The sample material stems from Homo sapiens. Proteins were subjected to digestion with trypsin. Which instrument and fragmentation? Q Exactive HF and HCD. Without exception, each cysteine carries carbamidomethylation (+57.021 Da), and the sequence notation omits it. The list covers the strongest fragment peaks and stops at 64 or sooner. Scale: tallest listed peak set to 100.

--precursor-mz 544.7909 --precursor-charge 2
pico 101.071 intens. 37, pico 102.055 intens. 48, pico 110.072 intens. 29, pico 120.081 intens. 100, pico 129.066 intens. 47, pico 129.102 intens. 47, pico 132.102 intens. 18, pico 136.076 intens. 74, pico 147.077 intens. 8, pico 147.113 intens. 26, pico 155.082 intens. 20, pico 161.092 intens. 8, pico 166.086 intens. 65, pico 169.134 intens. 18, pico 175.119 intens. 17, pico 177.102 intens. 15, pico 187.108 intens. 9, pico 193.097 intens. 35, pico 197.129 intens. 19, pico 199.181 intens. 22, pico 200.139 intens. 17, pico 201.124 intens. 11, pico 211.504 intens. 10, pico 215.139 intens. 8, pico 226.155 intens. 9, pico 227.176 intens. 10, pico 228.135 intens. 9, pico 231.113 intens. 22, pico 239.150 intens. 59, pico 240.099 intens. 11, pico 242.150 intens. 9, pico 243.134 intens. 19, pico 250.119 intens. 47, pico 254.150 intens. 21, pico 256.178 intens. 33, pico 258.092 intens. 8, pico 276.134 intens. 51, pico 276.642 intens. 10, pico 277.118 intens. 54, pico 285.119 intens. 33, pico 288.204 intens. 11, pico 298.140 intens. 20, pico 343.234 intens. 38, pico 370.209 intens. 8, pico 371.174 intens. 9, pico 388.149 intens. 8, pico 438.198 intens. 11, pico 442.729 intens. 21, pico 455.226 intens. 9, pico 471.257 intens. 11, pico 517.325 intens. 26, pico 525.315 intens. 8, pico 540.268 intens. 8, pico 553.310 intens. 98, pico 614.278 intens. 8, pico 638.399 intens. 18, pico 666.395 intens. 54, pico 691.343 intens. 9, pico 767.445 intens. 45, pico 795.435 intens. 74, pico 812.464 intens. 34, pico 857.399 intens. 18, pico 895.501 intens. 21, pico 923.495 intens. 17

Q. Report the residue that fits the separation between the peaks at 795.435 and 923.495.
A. It works out to 128.060, which fits glutamine (Q) (residue mass 128.059).

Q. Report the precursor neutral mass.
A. The m/z less the proton mass (1.00728), all multiplied by 2, is 1087.567 Da.

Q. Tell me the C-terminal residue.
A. Phenylalanine [F].

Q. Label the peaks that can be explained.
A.
y1 166.09
b2 256.18
b5 553.31
b6 666.40
b7 795.44
b8 923.50
y2-H2O 276.13
y2-NH3 277.12
b2-NH3 239.15
a5 525.32
a6 638.40
a7 767.45
a8 895.50
int(PAE) 298.14
int(PAELE) 540.27
immonium Q 101.07
immonium E 102.06
immonium F 120.08

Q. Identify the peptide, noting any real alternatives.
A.
* VRPAELEQF - 99%

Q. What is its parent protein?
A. Band 4.1-like protein 2 (EPB41L2, O43491), residues 459 to 467.

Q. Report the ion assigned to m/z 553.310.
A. The ion observed at m/z 553.310 is b5. It represents the first 5 residues (VRPAE), charge 1+.

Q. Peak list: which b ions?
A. b2, b5, b6, b7 and b8.

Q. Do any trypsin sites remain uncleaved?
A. Zero missed sites.